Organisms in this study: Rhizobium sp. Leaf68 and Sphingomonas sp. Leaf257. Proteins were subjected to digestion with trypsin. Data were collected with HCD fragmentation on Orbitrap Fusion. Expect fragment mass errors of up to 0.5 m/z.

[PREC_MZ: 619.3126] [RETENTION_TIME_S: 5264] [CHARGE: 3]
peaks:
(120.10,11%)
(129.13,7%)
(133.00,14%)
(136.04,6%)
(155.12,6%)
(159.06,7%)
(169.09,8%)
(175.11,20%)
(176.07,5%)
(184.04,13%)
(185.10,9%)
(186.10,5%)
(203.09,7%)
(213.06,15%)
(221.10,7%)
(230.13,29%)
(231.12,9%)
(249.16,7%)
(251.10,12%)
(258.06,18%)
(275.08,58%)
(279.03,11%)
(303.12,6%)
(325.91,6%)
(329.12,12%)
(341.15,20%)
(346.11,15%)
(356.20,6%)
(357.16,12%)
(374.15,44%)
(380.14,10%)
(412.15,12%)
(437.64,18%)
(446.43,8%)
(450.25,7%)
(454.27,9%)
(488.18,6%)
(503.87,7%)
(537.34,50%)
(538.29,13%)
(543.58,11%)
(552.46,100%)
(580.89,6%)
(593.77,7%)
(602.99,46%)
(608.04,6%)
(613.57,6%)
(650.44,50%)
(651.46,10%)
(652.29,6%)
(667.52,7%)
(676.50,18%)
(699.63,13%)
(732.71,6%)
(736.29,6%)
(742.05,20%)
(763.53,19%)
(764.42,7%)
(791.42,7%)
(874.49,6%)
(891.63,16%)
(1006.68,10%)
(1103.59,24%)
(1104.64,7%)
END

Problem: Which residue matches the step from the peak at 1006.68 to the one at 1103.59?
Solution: A gap of 96.91 fits proline (P), residue mass 97.05.

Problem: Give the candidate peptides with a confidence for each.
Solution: C(+57.02)NVMFTPDQLISFKR [confident]

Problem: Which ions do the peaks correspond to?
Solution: 120.10 (Imm-F) | 133.00 (a1) | 175.11 (y1) | 258.06 (b2-NH3) | 275.08 (b2) | 303.12 (y2) | 325.91 (y5²⁺) | 346.11 (a3) | 356.20 (b3-H2O) | 357.16 (b3-NH3) | 374.15 (b3) | 446.43 (y7²⁺) | 450.25 (y3) | 488.18 (b4-NH3) | 503.87 (y8²⁺) | 537.34 (y4) | 538.29 (y4 13C) | 552.46 (y9²⁺) | 602.99 (y10²⁺) | 650.44 (y5) | 651.46 (y5 13C) | 667.52 (y11-H2O²⁺) | 676.50 (y11²⁺) | 736.29 (b6-NH3) | 742.05 (y12²⁺) | 763.53 (y6) | 764.42 (y6 13C) | 791.42 (y13²⁺) | 874.49 (y7-NH3) | 891.63 (y7) | 1006.68 (y8) | 1103.59 (y9) | 1104.64 (y9 13C)

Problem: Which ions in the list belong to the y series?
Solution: y1, y2, y3, y4, y5, y6, y7, y8, y9, y10, y11, y12 and y13.